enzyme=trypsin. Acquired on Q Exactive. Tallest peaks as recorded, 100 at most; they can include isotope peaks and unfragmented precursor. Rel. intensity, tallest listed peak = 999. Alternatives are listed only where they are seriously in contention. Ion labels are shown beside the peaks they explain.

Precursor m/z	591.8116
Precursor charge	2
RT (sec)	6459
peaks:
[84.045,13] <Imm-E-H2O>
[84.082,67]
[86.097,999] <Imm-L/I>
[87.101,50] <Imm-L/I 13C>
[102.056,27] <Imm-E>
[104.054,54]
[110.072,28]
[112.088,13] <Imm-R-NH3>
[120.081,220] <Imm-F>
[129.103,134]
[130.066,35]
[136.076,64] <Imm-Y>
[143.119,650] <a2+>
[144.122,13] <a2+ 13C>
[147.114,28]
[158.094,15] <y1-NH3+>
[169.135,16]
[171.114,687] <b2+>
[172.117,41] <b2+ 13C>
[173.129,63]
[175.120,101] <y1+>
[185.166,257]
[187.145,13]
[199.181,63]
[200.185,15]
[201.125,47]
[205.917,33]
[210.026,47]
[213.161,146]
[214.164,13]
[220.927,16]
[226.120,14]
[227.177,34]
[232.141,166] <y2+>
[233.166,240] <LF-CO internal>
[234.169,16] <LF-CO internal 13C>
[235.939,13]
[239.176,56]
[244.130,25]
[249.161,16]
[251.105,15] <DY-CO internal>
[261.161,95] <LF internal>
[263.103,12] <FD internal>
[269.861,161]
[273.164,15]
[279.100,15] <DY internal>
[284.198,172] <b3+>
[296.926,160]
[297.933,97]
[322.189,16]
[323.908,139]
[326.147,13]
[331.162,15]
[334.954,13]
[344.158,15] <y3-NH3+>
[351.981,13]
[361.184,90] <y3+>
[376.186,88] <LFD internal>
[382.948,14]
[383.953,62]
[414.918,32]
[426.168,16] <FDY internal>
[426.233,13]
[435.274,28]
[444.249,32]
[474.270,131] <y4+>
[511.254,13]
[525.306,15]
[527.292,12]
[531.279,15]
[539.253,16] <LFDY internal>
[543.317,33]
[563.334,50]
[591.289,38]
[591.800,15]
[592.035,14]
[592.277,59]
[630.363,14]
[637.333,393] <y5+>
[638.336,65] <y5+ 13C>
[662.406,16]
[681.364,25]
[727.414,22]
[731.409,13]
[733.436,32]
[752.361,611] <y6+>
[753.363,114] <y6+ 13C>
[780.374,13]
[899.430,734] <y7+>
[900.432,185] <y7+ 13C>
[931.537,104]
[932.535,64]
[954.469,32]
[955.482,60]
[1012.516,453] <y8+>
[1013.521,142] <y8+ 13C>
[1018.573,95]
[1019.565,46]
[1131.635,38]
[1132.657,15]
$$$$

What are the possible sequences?
AVLFDYIEGR
Probability correct: 99%
Not ruled out: n/a
Looks chimeric with: VLVSDKLSPTAVQIFR, charge 3, m/z 591.68; its peaks: b2+ 213.16, y2+ 322.19, y3+ 435.27, y4+ 563.33, y5+ 662.41, y6+ 733.44, y8+ 931.54, y9+ 1018.57